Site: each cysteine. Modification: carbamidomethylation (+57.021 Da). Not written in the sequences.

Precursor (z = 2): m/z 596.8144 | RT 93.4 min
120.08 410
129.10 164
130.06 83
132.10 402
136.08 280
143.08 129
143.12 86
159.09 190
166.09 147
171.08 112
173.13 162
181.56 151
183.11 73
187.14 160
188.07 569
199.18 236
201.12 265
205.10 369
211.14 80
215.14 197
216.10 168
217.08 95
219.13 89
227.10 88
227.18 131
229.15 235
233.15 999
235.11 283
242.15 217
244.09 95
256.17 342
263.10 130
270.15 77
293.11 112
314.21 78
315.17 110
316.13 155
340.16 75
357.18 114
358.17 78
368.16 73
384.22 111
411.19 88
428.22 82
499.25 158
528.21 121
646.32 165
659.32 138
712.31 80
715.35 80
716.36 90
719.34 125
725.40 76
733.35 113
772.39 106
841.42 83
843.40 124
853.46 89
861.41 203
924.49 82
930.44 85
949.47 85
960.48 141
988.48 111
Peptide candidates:
#1 AALQDFSQVTL: 99%
Monoisotopic mass: 1191.6136 Da | Intensity explained: 38% | Protein's organism: Homo sapiens | Neutral mass: 1191.614 Da
Peak annotations: 233.15: y2, 120.08: imm. F, 132.10: y1, 256.17: b3, 861.41: b8, 215.14: y2-H2O, 646.32: b6, 499.25: b5, 960.48: b9, 143.08: b2, 843.40: b8-H2O, 357.18: internal-LQD, 733.35: b7, 384.22: b4, 315.17: internal-SQV, 428.22: internal-ALQD, 715.35: b7-H2O, 314.21: y3-H2O

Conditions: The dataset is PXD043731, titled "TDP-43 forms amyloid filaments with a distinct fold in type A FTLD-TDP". This one is from Homo sapiens. Proteolysis: chymotrypsin. Measured on Orbitrap Eclipse (HCD).